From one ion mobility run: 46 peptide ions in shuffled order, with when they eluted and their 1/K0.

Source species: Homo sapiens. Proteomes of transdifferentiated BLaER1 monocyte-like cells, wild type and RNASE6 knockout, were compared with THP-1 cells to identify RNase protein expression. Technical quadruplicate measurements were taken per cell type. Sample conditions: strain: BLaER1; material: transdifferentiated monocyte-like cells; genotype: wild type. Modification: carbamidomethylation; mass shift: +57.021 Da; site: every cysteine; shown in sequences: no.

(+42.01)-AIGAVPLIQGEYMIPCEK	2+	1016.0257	85.9	1.172
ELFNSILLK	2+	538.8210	73.7	0.878
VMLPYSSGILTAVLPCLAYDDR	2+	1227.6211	93.1	1.302
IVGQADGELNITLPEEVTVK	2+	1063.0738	76.8	1.193
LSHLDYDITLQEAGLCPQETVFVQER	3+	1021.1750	80.6	1.026
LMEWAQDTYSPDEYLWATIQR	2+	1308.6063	88.5	1.339
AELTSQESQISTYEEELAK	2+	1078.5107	67.9	1.200
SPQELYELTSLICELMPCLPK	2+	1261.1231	95.3	1.293
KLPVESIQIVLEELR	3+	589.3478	87.1	0.864
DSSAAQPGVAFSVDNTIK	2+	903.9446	60.5	1.094
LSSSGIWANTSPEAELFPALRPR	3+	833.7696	82.8	0.953
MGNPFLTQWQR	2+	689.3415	68.8	0.948
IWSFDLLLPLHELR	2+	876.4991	90.9	1.153
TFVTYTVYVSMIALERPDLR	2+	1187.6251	89.5	1.409
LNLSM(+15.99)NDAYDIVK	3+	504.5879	74.9	0.766
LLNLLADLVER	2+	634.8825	88.5	0.959
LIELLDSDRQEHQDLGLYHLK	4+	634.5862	66.1	0.857
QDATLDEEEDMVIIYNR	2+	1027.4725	72.3	1.167
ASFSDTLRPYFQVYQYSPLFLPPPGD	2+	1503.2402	93.5	1.425
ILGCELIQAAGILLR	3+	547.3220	92.5	0.839
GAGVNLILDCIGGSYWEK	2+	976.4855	86.4	1.147
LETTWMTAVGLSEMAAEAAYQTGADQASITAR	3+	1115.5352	94.3	1.112
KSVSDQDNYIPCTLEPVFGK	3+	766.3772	70.0	0.902
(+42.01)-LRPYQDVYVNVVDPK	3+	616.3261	74.5	0.877
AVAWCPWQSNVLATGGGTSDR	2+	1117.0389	75.0	1.232
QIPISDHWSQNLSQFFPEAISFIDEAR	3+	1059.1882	94.1	1.038
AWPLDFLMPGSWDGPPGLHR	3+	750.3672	91.9	0.871
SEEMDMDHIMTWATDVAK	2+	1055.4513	84.0	1.196
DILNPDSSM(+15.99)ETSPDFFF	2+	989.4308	93.7	1.124
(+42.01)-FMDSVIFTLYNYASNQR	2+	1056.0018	95.4	1.278
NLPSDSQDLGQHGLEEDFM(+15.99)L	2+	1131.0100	77.4	1.201
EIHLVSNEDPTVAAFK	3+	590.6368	57.4	0.849
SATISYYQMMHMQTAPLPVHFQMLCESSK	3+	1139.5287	82.7	1.134
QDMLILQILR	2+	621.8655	87.1	0.917
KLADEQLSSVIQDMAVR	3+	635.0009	73.6	0.846
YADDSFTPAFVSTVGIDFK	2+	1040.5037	86.5	1.192
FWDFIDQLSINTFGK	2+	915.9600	92.9	1.111
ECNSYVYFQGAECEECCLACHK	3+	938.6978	59.3	0.985
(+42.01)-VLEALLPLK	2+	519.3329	92.2	0.843
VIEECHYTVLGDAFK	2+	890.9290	56.9	1.118
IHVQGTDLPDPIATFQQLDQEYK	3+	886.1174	85.4	0.953
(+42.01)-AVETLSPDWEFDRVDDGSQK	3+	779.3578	78.4	0.964
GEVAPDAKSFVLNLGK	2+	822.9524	65.6	1.102
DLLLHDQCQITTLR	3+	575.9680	59.4	0.797
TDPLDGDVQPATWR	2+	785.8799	58.0	0.987
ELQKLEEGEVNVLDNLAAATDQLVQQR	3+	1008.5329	89.8	1.083